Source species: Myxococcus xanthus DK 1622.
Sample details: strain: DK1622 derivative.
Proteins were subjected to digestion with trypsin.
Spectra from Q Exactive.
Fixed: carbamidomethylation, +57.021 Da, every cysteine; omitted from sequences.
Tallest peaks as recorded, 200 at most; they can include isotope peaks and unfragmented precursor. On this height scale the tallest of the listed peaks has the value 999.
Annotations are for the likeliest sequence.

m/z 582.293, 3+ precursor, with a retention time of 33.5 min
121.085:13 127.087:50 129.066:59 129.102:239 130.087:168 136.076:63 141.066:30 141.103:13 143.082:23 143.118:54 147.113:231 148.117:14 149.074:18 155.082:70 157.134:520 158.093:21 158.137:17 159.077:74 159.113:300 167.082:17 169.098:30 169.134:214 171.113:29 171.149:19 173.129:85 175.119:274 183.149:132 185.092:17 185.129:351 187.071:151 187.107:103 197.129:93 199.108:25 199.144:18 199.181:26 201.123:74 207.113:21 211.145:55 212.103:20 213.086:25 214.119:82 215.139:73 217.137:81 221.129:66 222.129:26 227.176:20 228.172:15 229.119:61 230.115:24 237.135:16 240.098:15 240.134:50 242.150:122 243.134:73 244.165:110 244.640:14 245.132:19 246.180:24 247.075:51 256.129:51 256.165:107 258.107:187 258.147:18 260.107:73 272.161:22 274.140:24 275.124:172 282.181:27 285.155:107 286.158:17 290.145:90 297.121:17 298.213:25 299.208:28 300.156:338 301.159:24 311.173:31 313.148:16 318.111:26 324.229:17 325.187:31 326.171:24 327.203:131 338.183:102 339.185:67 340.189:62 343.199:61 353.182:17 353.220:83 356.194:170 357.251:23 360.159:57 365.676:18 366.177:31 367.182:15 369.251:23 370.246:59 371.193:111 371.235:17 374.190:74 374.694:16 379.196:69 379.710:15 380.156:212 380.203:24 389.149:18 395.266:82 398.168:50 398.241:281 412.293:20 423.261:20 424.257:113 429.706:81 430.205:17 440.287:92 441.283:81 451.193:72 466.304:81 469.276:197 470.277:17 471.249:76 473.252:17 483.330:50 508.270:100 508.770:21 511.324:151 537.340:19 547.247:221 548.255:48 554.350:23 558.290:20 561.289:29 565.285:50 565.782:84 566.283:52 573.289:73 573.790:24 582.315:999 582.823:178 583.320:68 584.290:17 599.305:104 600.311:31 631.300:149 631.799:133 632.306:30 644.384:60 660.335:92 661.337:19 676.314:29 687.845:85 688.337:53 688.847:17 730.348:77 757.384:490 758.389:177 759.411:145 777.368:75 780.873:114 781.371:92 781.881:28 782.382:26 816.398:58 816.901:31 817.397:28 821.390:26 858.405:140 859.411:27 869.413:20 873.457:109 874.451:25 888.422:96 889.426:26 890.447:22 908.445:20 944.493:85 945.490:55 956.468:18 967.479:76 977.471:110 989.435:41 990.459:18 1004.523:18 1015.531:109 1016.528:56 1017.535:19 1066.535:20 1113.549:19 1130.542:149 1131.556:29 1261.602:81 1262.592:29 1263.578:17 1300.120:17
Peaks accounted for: 147.113 -> y1 +K; 246.180 -> y2 +V; 159.113 -> y3^2 +A; 644.384 -> y6 +RGN; 759.411 -> y7 +N[Deamidated]; 873.457 -> y8 +N; 944.493 -> y9 +A; 1015.531 -> y10 +A; 508.270 -> y10^2; 565.782 -> y11^2 +D; 1261.602 -> y12 +M; 631.300 -> y12^2; 687.845 -> y13^2 +I; 780.873 -> y15^2 +GE; 816.398 -> y16^2 +A; 185.129 -> b2 +LA; 242.150 -> b3 +G; 371.193 -> b4 +E; 730.348 -> b7 +IMD; 129.102 -> y1-18; 130.087 -> y1-17; 228.172 -> y2-18; 299.208 -> y3-18; 353.182 -> b4-18; 157.134 -> a2; 343.199 -> a4; 240.098 -> int. AGE-18; 258.107 -> int. AGE; 285.155 -> int. NAV; 300.156 -> int. GEI; 318.111 -> int. MDA; 360.159 -> int. IMD; 389.149 -> int. MDAA; 148.117 -> y1+i; 158.137 -> a2+i; 286.158 -> int. NAV+i; 301.159 -> int. GEI+i; 508.770 -> y10^2+i; 566.283 -> y11^2+i; 631.799 -> y12^2+i; 632.306 -> y12^2+2i; 781.371 -> y15^2+i; 816.901 -> y16^2+i; 817.397 -> y16^2+2i; 945.490 -> y9+i; 1016.528 -> y10+i; 1017.535 -> y10+2i
Top candidate: LAGEIMDAANN[Deamidated]RGNAVK (high) or LAGEIMDAANNRGN[Deamidated]AVK (very low)
These differ only in where the modification sits.
PTMs: deamidation on N11
Formula: C71H121N23O26S
Intensity explained: 32%
Bonds covered: 14 of 16
Source protein: Small ribosomal subunit protein uS7 (rpsG, Q1D778)
Measured neutral mass: 1743.857 Da
Stretches of unproven order: R12-N14